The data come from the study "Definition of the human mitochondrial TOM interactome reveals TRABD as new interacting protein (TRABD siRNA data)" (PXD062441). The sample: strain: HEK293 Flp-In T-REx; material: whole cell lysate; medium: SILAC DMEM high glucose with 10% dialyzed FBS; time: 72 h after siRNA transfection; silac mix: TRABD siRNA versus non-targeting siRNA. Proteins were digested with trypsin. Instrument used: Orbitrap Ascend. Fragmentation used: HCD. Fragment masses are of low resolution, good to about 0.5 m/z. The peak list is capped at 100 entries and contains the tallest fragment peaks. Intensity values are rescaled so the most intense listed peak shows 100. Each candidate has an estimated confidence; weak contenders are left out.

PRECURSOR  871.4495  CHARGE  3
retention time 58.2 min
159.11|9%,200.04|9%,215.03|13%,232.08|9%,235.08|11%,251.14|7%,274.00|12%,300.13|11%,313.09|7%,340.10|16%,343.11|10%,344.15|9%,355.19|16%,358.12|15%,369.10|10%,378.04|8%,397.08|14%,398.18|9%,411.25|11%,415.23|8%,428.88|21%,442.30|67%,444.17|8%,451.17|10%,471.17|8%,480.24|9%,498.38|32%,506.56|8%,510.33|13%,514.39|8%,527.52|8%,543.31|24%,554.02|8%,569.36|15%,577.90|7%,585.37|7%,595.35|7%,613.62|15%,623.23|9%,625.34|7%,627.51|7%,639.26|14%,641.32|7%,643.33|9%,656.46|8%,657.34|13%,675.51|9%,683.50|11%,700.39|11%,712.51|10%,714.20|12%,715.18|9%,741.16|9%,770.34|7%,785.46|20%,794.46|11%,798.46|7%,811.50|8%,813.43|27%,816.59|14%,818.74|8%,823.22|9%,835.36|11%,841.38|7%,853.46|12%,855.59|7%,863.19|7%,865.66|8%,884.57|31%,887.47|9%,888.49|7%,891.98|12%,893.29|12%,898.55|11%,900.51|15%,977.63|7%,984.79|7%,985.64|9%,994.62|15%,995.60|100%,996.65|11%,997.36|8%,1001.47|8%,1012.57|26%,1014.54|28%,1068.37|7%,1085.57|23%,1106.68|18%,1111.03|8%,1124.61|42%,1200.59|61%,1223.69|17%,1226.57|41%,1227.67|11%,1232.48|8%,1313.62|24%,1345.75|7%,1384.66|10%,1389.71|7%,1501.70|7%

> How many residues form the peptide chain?
23 amino acid residues.

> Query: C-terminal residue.
K, lysine.

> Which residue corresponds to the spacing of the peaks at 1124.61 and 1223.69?
The separation is 99.08, consistent with valine (V) at residue mass 99.07.

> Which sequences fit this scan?
GIYK[Label:13C(6)15N(2)]DDIAQVDYVEPSQNTISLK[Label:13C(6)15N(2)]
Conf.: confident
Also possible: nothing close

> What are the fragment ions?
355.19 y3, 569.36 y5, 683.50 y6, 811.50 y7, 898.55 y8, 995.60 y9, 498.38 y9²⁺, 1124.61 y10, 1223.69 y11, 1501.70 y13, 900.51 y16²⁺, 1014.54 y18²⁺, 585.37 b5, 700.39 b6, 813.43 b7, 884.57 b8, 1012.57 b9, 1226.57 b11, 1389.71 b12, 251.14 y2-NH3, 794.46 y7-NH3, 977.63 y9-H2O, 442.30 a4, 785.46 a7, 996.65 y9+i, 1227.67 b11+i

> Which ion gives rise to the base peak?
Peak m/z 995.60 -> y9: the last 9 residues (PSQNTISLK), charge 1+.